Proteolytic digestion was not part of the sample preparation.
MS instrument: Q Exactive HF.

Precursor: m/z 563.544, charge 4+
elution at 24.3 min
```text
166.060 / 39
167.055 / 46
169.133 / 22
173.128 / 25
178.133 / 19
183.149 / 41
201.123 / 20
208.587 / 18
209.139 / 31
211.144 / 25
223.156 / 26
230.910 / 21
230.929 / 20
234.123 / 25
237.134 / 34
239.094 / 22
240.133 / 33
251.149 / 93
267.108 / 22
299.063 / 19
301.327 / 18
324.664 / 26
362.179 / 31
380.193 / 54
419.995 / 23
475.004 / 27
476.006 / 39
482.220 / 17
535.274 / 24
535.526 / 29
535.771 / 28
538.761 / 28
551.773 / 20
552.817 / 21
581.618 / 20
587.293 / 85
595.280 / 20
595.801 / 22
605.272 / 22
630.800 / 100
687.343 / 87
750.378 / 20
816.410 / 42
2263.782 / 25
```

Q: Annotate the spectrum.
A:
* 324.664 = y5++
* 482.220 = y8++
* 538.761 = y9++
* 587.293 = y10++
* 630.800 = y11++
* 687.343 = y12++
* 251.149 = b2+
* 380.193 = b3+
* 750.378 = b6+
* 535.274 = b14+++
* 362.179 = b3-H2O+
* 223.156 = a2+
* 173.128 = internal LS-CO
* 183.149 = internal PL-CO
* 201.123 = internal LS
* 211.144 = internal PL
* 267.108 = internal HE

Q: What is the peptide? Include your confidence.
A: LHELQEKLSPLGEEMRDRA, confident

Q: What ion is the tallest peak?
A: m/z 630.800 represents y11++, namely the last 11 residues (SPLGEEMRDRA), charge 2+.

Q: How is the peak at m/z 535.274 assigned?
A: The ion b14+++ gives the peak at m/z 535.274; it corresponds to the first 14 residues (LHELQEKLSPLGEE), charge 3+.

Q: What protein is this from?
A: Apolipoprotein A-I (APOA1, P02647), residues 158 to 176.

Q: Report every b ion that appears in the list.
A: b2, b3, b6 and b14.